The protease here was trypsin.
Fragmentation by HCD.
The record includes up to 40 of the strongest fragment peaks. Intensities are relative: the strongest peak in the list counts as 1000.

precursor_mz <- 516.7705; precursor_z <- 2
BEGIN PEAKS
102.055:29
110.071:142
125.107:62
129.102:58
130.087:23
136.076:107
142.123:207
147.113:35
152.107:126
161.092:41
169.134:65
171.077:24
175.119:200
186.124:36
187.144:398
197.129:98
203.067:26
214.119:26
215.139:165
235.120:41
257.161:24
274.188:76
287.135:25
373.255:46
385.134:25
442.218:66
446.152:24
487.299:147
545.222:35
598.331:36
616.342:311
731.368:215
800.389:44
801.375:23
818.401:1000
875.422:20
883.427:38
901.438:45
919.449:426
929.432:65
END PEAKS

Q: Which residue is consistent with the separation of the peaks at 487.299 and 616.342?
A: Gap 129.043: glutamate (E), residue mass 129.043.

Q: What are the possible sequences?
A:
#1 LTSDENVVR, confident, 99%

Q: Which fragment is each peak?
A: y7 (818.401); y8 (919.449); a2 (187.144); y5 (616.342); y6 (731.368); y1 (175.119); b2 (215.139); y4 (487.299); b2-H2O (197.129); y2 (274.188); y3 (373.255); y8-H2O (901.438); y7-H2O (800.389); y5-H2O (598.331); int(NV-CO) (186.124); imm E (102.055); int(SD) (203.067); int(NV) (214.119); int(SDEN) (446.152); y2-NH3 (257.161); y7-NH3 (801.375)

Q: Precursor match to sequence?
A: Calc. m/z 516.7696, error +1.7 ppm.

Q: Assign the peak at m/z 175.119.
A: Peak m/z 175.119 -> y1: the last residue (R), charge 1+.